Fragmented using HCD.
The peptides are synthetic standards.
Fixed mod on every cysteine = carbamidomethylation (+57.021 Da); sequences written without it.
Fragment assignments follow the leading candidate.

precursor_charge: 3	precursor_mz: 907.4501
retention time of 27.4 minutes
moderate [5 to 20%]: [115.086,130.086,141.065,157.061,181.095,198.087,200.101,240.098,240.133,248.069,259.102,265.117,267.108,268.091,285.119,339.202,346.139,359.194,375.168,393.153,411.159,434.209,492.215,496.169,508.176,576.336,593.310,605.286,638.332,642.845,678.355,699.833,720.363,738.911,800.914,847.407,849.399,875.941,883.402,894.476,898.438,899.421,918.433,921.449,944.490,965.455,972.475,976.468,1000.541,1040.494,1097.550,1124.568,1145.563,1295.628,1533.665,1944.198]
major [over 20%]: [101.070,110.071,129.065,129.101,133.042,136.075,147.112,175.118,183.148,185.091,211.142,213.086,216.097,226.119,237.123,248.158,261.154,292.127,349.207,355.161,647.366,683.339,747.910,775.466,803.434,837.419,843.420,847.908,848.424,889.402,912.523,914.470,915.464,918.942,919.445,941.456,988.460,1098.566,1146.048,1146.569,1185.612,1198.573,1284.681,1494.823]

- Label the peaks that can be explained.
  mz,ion
147.112,y(1) +K
248.158,y(2) +T
349.207,y(3) +T
576.336,y(5) +QV
647.366,y(6) +A
775.466,y(7) +K
912.523,y(8) +H
1185.612,y(11) +SGE
593.310,y(11)²⁺
1284.681,y(12) +V
642.845,y(12)²⁺
1494.823,y(14) +PL
747.910,y(14)²⁺
1000.541,y(18)²⁺
129.065,b(2) +AG
216.097,b(3) +S
129.101,y(1)-H2O
130.086,y(1)-NH3
738.911,y(14)-H2O²⁺
803.434,y(15)-NH3²⁺
198.087,b(3)-H2O
285.119,b(4)-H2O
101.070,a(2)
259.102,internal SGN
339.202,internal QPL
375.168,internal CIT
411.159,internal SGEH
110.071,Imm-H
133.042,Imm-C(cam)
136.075,Imm-Y

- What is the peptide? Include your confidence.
  AGSSGNSCITYQPLVSGEHKAQVTTK
Estimated probability: 99%

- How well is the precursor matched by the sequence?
  The computed m/z is 907.4485; the error is therefore +1.8 ppm.

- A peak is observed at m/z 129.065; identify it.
  The annotation at m/z 129.065 is b(2), which stands for the first 2 residues (AG), charge 1+.